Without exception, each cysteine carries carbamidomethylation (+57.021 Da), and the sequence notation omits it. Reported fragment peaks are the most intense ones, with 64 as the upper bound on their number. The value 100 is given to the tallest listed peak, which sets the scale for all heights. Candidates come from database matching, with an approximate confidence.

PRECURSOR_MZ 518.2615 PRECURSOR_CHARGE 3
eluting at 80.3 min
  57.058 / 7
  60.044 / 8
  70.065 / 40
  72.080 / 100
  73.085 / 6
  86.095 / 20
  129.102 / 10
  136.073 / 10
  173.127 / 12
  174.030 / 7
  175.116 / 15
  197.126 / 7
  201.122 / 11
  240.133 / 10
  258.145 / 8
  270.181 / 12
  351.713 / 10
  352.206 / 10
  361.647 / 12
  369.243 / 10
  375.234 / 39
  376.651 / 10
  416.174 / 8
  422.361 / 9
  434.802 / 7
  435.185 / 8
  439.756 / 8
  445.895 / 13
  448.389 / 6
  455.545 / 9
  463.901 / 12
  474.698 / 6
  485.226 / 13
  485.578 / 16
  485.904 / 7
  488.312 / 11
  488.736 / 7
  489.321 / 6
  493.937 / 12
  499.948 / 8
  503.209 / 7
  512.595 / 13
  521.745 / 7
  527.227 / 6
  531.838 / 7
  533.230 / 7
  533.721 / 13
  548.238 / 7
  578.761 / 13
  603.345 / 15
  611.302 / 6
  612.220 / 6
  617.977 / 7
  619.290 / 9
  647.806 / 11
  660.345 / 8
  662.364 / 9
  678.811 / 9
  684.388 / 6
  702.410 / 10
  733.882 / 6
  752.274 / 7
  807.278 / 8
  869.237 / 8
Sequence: GLCIDIYDDLISR
ID confidence: 90%
Modified residues: only the fixed ones
Formula: C67H109N17O23S
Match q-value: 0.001
From protein: Uncharacterized protein (L484_019948, W9RJL4)
Position in protein: 137-149
Explained peaks:
mz,ion
60.04,imm(S)
86.10,imm(L/I)
136.07,imm(Y)
175.12,y1
375.23,y3
488.31,y4
512.60,precursor-NH3(3+)
603.35,y5

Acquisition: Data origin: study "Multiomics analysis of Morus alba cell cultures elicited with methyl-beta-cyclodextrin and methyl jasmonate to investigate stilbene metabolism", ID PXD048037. In terms of species, the sample is from Morus alba. The sample: material: suspension culture cells; extract: total protein, phenol extraction, tryptic digest. The protein sample was treated with trypsin for digestion. Spectra were acquired by CID fragmentation; the instrument was 6550 iFunnel Q-TOF LC/MS.